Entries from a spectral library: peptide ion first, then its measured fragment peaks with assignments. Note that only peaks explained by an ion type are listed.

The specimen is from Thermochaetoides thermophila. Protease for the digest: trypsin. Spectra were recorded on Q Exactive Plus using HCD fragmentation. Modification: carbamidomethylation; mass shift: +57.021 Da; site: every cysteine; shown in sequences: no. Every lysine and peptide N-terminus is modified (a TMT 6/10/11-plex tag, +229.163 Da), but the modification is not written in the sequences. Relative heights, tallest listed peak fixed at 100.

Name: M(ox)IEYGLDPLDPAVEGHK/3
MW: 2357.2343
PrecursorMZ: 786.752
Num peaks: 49
110.071 7 imm. H
136.075 11 imm. Y
141.102 9 int. PA-CO
169.097 20 int. PA
183.149 11 int. PL-CO
211.143 7 int. PL
213.086 6 int. DP
230.169 24 whole tag
257.170 9 y2++
268.164 11 int. PAV
284.123 12 int. DPA
285.681 12 y3++
286.139 7 int. GLD
326.170 60 int. LDP
341.196 7 y4-H2O++
350.202 9 y4++
376.274 57 y1
377.205 8 b1
397.207 9 int. LDPA
399.735 16 y5++
441.196 14 int. DPLD
449.201 7 int. YGLD
483.781 88 y7++
490.288 7 b2
494.259 6 int. PLDPA
513.333 26 y2
541.295 12 y8++
555.333 15 b3-CH4SO
570.355 64 y3
619.330 24 b3
646.363 14 y10++
681.387 9 y4-H2O
699.397 71 y4
718.395 11 b4-CH4SO
775.419 15 b5-CH4SO
782.391 19 b4
798.466 36 y5
839.416 36 b5
869.502 17 y6
888.506 14 b6-CH4SO
948.546 7 y7-H2O
952.500 23 b6
966.555 92 y7
1003.527 100 b7-CH4SO
1067.526 94 b7
1081.581 24 y8
1213.662 6 b9-CH4SO
1328.689 32 b10-CH4SO
1392.688 22 b10
Confidence: very high

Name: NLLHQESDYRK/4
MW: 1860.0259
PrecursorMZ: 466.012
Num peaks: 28
110.071 44 imm. H
136.075 14 imm. Y
230.170 29 whole tag
266.124 4 int. HQ
339.709 3 y3-NH3++
344.212 22 b1
348.223 100 y3++
354.222 7 b4++
376.275 27 y1
418.252 8 b5++
429.301 13 a2
431.224 3 y8+++
449.252 7 y5++
457.296 46 b2
482.772 7 b6++
513.773 14 y6++
515.350 4 y2-NH3
542.385 6 a3
568.797 8 y7-H2O++
569.292 12 y7-NH3++
570.380 57 b3
574.795 3 b8-H2O++
575.291 9 b8-NH3++
577.802 32 y7++
583.803 16 b8++
646.333 16 y8++
679.445 4 a4
707.439 14 b4
Confidence: very high